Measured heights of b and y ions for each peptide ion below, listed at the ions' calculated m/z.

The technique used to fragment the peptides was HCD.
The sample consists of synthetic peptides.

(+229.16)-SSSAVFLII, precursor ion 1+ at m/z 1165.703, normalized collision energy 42
317.20	15	b1
404.23	20	b2
491.27	67	b3
562.30	100	b4
661.37	58	b5
808.44	16	b6
921.52	2	b7

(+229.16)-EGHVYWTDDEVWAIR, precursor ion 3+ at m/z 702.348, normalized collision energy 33
175.12	16	y1
277.15	75	b3++
288.20	4	y2
326.68	71	b4++
359.24	10	y3
408.22	34	b5++
416.23	10	b2
501.26	8	b6++
545.32	21	y4
551.78	9	b7++
552.77	2	y9++
553.29	100	b3
609.29	4	b8++
644.39	15	y5
652.36	50	b4
666.81	8	b9++
731.33	7	b10++
773.43	16	y6
815.42	24	b5
888.46	15	y7
1003.48	21	y8
1104.53	33	y9
1290.61	16	y10
1453.67	5	y11

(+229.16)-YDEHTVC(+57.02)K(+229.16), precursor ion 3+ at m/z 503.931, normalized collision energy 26
268.66	3	y2++
318.19	3	y3++
368.71	5	y4++
376.28	15	y1
387.68	36	b4++
437.24	4	y5++
438.21	63	b5++
487.74	11	b6++
501.77	30	y6++
508.26	49	b2
536.31	100	y2
559.28	2	y7++
567.76	6	b7++
635.37	56	y3
637.30	32	b3
736.42	33	y4
774.36	21	b4
875.41	4	b5
974.48	1	b6

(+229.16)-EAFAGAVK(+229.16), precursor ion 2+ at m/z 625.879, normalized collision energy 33
302.21	10	y4++
359.21	100	b1
376.28	96	y1
430.25	40	b2
475.34	28	y2
546.38	16	y3
577.32	53	b3
648.36	48	b4
705.38	14	b5
776.41	38	b6
821.51	37	y6
875.48	35	b7
892.55	46	y7

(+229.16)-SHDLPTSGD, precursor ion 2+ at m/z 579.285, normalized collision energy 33
134.04	4	y1
191.07	6	y2
278.10	10	y3
317.20	3	b1
341.69	40	b4++
379.15	5	y4
390.22	13	b5++
440.74	9	b6++
454.26	5	b2
476.20	44	y5
484.26	2	b7++
569.29	83	b3
589.28	3	y6
682.37	100	b4
779.42	1	b5
880.47	5	b6